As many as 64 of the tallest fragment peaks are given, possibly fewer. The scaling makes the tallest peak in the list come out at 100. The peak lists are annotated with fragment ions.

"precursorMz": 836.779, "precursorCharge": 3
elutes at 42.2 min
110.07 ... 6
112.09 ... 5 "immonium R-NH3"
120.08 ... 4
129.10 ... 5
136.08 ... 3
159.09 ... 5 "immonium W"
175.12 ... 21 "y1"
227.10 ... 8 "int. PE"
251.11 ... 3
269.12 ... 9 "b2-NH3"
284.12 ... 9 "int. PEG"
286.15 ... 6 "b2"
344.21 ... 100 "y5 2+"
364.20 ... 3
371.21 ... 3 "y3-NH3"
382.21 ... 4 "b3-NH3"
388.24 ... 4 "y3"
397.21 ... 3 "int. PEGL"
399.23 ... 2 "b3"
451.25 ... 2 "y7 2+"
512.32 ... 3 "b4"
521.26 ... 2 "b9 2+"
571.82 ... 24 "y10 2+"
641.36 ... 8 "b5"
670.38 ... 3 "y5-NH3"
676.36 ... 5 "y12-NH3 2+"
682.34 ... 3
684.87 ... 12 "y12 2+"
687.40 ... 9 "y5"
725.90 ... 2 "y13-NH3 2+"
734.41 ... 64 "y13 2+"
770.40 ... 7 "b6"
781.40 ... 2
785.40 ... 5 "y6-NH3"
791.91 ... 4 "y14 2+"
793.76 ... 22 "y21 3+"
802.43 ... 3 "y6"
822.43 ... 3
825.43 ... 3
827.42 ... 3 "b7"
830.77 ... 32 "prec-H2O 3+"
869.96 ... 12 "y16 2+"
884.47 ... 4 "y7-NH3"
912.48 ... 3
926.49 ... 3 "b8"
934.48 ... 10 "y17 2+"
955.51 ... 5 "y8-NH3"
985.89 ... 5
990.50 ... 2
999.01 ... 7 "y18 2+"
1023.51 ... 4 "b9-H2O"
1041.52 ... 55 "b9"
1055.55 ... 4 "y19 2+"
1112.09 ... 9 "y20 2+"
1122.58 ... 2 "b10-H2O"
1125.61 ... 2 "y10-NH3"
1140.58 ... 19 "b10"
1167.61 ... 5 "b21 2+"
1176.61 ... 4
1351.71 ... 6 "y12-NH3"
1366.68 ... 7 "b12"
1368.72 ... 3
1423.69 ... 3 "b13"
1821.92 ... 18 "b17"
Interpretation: ERLIEEGVDVPEGLAVDWIGRR (very strong)
Modifications: none; Matched intensity: 92%; Neutral mass: 2507.315 Da

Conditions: Source species: Homo sapiens. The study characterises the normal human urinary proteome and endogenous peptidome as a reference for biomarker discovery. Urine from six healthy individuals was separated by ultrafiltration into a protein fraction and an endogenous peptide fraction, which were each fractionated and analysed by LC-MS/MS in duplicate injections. The sample: material: urine; clinical group: healthy; extract: protein fraction (ultrafiltration retentate, digested); fraction: fraction 7-9; method: LC-MS/MS, Q Exactive. Which fragmentation method? HCD.